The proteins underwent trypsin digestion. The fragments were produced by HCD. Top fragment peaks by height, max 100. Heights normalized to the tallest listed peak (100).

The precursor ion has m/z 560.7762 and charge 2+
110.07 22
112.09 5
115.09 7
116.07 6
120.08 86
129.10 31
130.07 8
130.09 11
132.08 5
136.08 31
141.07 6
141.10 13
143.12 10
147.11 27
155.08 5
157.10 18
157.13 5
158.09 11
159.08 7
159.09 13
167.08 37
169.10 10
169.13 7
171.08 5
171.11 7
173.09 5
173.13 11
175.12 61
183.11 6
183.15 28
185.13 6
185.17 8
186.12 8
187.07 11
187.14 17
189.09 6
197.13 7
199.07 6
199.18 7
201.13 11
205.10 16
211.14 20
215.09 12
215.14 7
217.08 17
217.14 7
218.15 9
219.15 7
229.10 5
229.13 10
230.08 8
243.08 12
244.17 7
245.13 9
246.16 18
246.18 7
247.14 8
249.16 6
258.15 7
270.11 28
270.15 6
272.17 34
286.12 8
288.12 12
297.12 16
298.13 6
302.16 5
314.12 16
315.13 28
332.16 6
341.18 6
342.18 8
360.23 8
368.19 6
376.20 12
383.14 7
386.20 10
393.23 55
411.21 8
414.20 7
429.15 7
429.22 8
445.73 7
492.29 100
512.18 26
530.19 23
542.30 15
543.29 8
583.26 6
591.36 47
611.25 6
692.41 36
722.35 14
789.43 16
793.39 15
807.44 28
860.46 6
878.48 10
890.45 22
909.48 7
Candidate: (-17.03)-QMADTVVFAR
P(correct): 0.99
Modified residues: cyclisation to pyroglutamate on the N-terminus
Precursor mass error: -0.4 ppm
Bond coverage: 8 of 9
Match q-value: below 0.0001
Order not fixed by the main ion series: Q1-M2
Peak identities:
- 492.29: y4
- 120.08: Imm-F
- 175.12: y1
- 393.23: y3
- 591.36: y5
- 692.41: y6
- 807.44: y7
- 270.11: int(ADT-H2O)
- 512.18: b5-H2O
- 530.19: b5
- 246.16: y2
- 217.08: int(DT)
- 314.12: b3
- 789.43: y7-H2O
- 243.08: b2
- 376.20: y3-NH3
- 215.09: a2
- 288.12: int(ADT)
- 187.07: int(AD)
- 173.13: int(TV-CO)
- 201.13: int(TV)
- 158.09: y1-NH3
- 229.13: y2-NH3
- 878.48: y8
- 286.12: a3
- 247.14: int(VF)
- 429.15: b4
- 219.15: int(VF-CO)
- 159.08: int(AD-CO)
- 860.46: y8-H2O
- 611.25: b6-H2O
- 183.11: int(TV-H2O)
- 199.07: int(DT-H2O)
- 189.09: int(DT-CO)
- 112.09: Imm-R-NH3